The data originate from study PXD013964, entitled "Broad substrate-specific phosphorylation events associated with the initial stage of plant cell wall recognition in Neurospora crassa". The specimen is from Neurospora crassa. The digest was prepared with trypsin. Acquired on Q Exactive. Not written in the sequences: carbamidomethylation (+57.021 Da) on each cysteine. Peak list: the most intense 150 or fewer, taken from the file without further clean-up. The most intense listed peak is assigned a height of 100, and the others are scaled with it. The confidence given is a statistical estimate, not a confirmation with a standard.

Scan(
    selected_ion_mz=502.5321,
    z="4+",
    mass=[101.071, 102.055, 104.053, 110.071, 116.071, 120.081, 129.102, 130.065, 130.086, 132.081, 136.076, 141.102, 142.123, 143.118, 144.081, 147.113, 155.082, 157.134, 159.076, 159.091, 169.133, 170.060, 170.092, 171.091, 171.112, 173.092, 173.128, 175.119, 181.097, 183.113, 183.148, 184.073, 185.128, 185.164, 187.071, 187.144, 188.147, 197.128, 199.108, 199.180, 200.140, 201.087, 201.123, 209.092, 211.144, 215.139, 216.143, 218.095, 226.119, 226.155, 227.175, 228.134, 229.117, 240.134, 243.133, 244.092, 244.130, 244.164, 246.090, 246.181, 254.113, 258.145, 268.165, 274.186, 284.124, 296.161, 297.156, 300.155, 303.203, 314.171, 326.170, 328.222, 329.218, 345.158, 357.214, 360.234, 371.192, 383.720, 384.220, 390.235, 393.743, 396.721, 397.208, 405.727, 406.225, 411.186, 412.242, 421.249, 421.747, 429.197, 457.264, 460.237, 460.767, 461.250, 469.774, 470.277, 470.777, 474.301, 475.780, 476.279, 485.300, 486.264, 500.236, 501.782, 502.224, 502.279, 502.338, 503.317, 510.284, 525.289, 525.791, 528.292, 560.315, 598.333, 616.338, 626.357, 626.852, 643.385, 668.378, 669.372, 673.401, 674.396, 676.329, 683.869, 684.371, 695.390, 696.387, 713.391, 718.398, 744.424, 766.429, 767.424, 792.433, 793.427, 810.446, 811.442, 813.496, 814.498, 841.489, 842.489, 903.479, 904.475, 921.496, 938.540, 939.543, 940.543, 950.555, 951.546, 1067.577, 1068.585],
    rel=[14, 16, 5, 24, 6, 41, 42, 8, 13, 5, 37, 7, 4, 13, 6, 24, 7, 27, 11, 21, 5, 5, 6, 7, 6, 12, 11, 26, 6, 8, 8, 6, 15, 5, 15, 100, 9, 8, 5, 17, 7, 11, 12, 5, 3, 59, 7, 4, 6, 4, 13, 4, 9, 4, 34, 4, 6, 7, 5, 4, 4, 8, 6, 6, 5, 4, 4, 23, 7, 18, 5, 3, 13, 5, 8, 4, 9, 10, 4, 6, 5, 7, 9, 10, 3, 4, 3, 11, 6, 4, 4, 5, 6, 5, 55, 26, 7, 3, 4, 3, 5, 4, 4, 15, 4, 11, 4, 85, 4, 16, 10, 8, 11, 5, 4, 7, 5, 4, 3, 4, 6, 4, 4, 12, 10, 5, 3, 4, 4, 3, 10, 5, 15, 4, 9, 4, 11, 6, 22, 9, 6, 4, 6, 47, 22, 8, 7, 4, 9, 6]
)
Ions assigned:
y1 147.113
y4 460.237
y5 616.338
y7 841.489
y7²⁺ 421.249
y8 938.540
y8²⁺ 469.774
y9 1067.577
y11²⁺ 626.357
y12²⁺ 683.869
y16³⁺ 598.333
b2 215.139
b3 328.222
b4 457.264
y1-H2O 129.102
y1-NH3 130.086
y2-H2O 244.130
y3-H2O²⁺ 173.092
y7-H2O²⁺ 412.242
y8-H2O²⁺ 460.767
y9-H2O²⁺ 525.289
b2-H2O 197.128
a2 187.144
LEA-H2O internal 296.161
AID internal 300.155
LEA internal 314.171
AIDA internal 371.192
EAID internal 429.197
imm. E 102.055
a2 13C 188.147
b2 13C 216.143
y7²⁺ 13C 421.747
y8²⁺ 13C 470.277
y8²⁺ 13C2 470.777
y9-H2O²⁺ 13C 525.791
y12²⁺ 13C 684.371
y7 13C 842.489
y8 13C 939.543
y8 13C2 940.543
y9 13C 1068.585
Leading candidate: TLLEAIDAIEPPKRPTDK (confidence 0.90)
Molecular formula: C89H151N23O29
Theoretical neutral mass: 2006.1048 Da
Precursor error: -2.7 ppm
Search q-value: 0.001
Protein's organism: Neurospora crassa
Precursor neutral mass: 2006.099 Da
Residues the ladder does not order: T1-L2, A5-I6, A8-I9, P12-K13, P15-D17